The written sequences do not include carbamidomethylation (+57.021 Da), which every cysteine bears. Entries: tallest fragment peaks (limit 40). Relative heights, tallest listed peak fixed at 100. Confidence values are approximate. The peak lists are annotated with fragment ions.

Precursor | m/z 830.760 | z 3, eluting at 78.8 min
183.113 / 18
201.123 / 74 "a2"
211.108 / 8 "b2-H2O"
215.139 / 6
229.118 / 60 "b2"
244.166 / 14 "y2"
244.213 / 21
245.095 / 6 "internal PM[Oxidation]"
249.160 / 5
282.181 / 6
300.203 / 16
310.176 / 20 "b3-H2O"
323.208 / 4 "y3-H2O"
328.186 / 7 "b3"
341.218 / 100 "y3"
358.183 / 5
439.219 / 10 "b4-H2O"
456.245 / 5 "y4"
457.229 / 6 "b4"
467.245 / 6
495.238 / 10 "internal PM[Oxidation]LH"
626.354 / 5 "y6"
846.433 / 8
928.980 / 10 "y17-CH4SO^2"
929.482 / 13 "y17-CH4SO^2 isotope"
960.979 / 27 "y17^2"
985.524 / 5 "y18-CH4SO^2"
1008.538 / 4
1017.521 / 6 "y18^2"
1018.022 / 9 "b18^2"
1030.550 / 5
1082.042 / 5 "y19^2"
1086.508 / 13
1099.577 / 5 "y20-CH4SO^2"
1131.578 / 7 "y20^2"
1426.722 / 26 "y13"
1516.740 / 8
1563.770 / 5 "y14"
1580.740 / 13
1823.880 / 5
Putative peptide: EVVELPM[Oxidation]LHPEAFENLGIDPPK - 99%
Modifications: oxidation on M7 | Elemental formula: C113H176N26O35S | Calculated monoisotopic mass: 2489.2512 Da | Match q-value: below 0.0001 | Measured neutral mass: 2489.258 Da

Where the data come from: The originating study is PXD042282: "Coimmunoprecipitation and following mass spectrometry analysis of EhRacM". Sample origin: Entamoeba histolytica HM-1:IMSS. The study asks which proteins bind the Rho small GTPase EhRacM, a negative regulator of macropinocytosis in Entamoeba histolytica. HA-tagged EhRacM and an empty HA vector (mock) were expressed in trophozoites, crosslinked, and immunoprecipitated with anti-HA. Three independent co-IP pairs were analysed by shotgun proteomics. Sample conditions: strain: HM-1:IMSS; material: trophozoites; genotype: empty vector (pEhEx-HA mock); treatment: DSP crosslinking; medium: BIS medium; extract: anti-HA co-immunoprecipitation eluate. The sample was digested using trypsin. What were the spectra measured on? Orbitrap Fusion Lumos.